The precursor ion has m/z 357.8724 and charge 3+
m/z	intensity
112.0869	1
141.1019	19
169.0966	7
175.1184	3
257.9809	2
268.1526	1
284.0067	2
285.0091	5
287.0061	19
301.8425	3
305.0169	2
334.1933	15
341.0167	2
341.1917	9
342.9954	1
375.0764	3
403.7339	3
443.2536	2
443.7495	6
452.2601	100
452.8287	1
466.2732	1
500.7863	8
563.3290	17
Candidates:
#1 APPSRPPPPR	0.99
PTMs: none
Monoisotopic mass: 1070.5985 Da
Precursor mass error: -2.9 ppm
Protein's organism: Homo sapiens
Residues the ladder does not order: S4-R5
Annotated peaks:
112.0869	1	imm. R-NH3
141.1019	19	a(2)+
169.0966	7	b(2)+
175.1184	3	y(1)+
257.9809	2	unassigned
268.1526	1	unassigned
284.0067	2	unassigned
285.0091	5	unassigned
287.0061	19	unassigned
301.8425	3	y(8)+++
305.0169	2	unassigned
334.1933	15	y(9)+++
341.0167	2	unassigned
341.1917	9	int(PSR)
342.9954	1	unassigned
375.0764	3	unassigned
403.7339	3	y(7)++
443.2536	2	y(8)-H2O++
443.7495	6	y(8)-NH3++
452.2601	100	y(8)++
452.8287	1	unassigned
466.2732	1	y(4)+
500.7863	8	y(9)++
563.3290	17	y(5)+

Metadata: Sampled organism(s): Homo sapiens. Spectra were acquired by HCD fragmentation.